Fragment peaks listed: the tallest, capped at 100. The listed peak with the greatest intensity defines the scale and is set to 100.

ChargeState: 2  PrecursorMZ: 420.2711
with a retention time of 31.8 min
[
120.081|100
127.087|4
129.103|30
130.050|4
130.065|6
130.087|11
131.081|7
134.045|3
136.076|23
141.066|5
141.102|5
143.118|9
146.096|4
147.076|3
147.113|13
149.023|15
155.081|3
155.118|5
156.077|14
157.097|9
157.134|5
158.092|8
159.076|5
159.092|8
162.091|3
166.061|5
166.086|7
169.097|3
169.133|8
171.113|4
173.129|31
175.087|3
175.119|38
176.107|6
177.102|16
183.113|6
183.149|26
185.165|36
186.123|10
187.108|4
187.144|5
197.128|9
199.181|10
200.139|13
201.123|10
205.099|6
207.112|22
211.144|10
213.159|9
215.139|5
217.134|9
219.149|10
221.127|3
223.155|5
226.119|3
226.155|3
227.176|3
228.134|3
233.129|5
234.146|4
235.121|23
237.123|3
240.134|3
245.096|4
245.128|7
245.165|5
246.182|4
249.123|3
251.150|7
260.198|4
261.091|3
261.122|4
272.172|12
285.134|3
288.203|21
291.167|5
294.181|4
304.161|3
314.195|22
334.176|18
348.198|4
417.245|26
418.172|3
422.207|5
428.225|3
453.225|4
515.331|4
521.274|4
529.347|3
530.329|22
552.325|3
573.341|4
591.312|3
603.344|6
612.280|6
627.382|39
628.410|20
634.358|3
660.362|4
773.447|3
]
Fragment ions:
ion	m/z
y1	175.119
y2	304.161
y3	417.245
y4	530.329
y5	627.382
y5++	314.195
b2	213.159
y1-NH3	158.092
a2	185.165
Best match: LVPLIER
Confidence: very likely
Close rivals: none
PTMs: none; Neutral mass: 838.528 Da; Specificity: one end was not made by the enzyme

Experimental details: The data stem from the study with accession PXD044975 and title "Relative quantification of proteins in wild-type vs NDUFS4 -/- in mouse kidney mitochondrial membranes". Species sampled: Mus musculus. Recorded for this sample: material: kidney mitochondrial membranes; genotype: Ndufs4 knockout (-/-); health: Leigh syndrome model; time: age 4-5 weeks. Enzymatic digestion was performed using trypsin. Acquisition: HCD on Q Exactive HF.